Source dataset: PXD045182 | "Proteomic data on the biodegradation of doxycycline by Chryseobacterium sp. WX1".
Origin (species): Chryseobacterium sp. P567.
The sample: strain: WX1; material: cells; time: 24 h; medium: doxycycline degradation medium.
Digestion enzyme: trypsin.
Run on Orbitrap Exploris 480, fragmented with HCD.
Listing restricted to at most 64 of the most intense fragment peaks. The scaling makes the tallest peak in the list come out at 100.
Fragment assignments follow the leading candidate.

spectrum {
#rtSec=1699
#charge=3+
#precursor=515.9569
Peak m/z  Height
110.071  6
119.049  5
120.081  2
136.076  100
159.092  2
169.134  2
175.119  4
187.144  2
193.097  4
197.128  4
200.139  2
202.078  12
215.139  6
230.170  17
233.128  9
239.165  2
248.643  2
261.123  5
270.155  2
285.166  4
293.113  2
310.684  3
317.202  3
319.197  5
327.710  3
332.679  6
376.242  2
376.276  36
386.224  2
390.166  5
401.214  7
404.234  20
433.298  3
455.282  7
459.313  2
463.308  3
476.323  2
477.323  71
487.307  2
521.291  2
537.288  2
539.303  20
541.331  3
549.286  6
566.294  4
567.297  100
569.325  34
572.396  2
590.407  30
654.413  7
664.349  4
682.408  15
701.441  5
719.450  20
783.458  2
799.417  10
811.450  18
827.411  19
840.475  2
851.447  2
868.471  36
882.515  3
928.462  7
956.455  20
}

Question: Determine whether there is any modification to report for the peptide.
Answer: Yes: a TMT 6/10/11-plex tag on the N-terminus and a TMT 6/10/11-plex tag on K9.

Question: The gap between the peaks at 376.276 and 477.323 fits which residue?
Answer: Measured gap 101.047 versus residue mass 101.048: a match to threonine (T).

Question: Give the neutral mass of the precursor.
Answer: The calculation (m/z − 1.00728) × 3 returns 1544.849 Da.

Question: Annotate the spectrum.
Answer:
376.276  y1
477.323  y2
239.165  y2++
590.407  y3
719.450  y4
882.515  y5
317.202  b1
404.234  b2
567.297  b3
664.349  b4
827.411  b5
956.455  b6
459.313  y2-H2O
572.396  y3-H2O
701.441  y4-H2O
386.224  b2-H2O
549.286  b3-H2O
376.242  a2
539.303  a3
799.417  a5
928.462  a6
187.144  internal IT-CO
197.128  internal IT-H2O
215.139  internal IT
233.128  internal YP-CO
261.123  internal YP
293.113  internal YE
390.166  internal PYE
136.076  Y immonium
230.170  intact tag

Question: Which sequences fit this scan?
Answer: [+229.1629]-SSYPYEITK[+229.1629]
Probability: 99%

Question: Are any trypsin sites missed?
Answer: No missed sites.

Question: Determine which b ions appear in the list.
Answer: b1, b2, b3, b4, b5 and b6.

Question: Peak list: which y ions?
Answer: y1, y2, y3, y4 and y5.